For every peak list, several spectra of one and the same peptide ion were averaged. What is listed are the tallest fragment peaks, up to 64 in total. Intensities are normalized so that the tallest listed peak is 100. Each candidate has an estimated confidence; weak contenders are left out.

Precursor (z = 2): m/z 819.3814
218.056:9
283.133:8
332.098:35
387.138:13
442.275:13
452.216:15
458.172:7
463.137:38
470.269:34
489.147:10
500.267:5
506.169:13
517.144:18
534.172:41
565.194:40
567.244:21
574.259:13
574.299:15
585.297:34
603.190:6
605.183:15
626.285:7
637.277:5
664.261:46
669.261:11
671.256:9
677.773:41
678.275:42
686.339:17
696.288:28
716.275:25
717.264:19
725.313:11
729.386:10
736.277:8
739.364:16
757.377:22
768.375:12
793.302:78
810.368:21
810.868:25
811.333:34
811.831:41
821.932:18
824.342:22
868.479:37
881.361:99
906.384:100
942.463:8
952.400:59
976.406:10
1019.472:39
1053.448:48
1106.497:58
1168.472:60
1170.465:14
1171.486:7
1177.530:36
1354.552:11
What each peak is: {"452.216": "y3", "567.244": "y4", "696.288": "y5", "824.342": "y6", "881.361": "y7", "952.400": "y8", "1053.448": "y9", "1168.472": "y10", "1354.552": "y11", "677.773": "y11++", "470.269": "b4", "585.297": "b5", "686.339": "b6", "757.377": "b7", "942.463": "b9", "678.275": "y5-H2O", "669.261": "y11-NH3++", "725.313": "y12-H2O++", "739.364": "b7-H2O", "442.275": "a4", "729.386": "a7", "810.368": "precursor-H2O++", "810.868": "precursor-NH3++"}
Ranked matches: {"LGLWDTAGQEDYNR": "99%"}
PTMs: none
Elemental formula: C71H104N20O25
Share of listed intensity explained: 43%
Backbone bonds with an ion: 9 of 13
Stretches of unproven order: L1-L3, Y12-R14

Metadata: The sample was obtained from Zea mays. Fragmentation: CID.